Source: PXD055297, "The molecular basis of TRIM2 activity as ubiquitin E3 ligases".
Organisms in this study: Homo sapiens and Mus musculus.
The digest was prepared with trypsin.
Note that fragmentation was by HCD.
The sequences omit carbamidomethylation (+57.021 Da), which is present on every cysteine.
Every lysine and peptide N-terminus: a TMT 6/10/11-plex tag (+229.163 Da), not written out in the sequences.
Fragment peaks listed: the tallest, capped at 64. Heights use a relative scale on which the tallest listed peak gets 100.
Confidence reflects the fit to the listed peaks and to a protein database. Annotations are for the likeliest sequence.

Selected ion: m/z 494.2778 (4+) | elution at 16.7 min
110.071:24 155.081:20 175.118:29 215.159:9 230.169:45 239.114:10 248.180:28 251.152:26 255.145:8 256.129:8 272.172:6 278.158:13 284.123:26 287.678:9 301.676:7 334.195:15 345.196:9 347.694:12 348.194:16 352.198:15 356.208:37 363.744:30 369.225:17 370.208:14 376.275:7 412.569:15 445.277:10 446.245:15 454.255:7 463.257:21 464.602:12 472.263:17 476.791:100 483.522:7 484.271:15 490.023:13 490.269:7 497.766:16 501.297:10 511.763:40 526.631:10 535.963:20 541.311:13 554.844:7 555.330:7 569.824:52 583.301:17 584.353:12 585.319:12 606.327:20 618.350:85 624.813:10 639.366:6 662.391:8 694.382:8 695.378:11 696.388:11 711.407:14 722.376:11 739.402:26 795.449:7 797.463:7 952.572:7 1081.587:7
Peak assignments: 175.12 y1 +R, 272.17 y2 +P, 369.23 y3 +P, 363.74 y4^2+ +K, 952.57 y6 +PE, 476.79 y6^2+, 541.31 y7^2+ +E, 569.82 y8^2+ +G, 618.35 y9^2+ +P, 412.57 y9^3+, 501.30 b2 +RD, 251.15 b2^2+, 301.68 b3^2+ +T, 739.40 b4 +H, 370.21 b4^2+, 511.76 b7^2+ +PGE, 624.81 b9^2+ +PE, 535.96 b10^3+ +K, 255.15 y2-NH3, 352.20 y3-NH3, 484.27 b2-NH3, 585.32 b3-NH3, 722.38 b4-NH3, 711.41 a4, 490.02 parent-NH3^4+, 155.08 int(PG), 239.11 int(TH), 284.12 int(PGE), 110.07 imm. H, 230.17 intact tag, 490.27 parent-NH3^4+ isotope
Leading candidate: RDTHPGEPEKPPR (high)
Mods: only the fixed ones | Elemental formula: C80[13C]8H142N24[15N]2O25 | Calculated monoisotopic mass: 1973.0849 Da | Mass error: -1.4 ppm | Matched intensity: 64% | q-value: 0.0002 | From protein: Myelin expression factor 2 (Myef2, Q8C854) | Protein positions: 25-37 | Precursor neutral mass: 1973.082 Da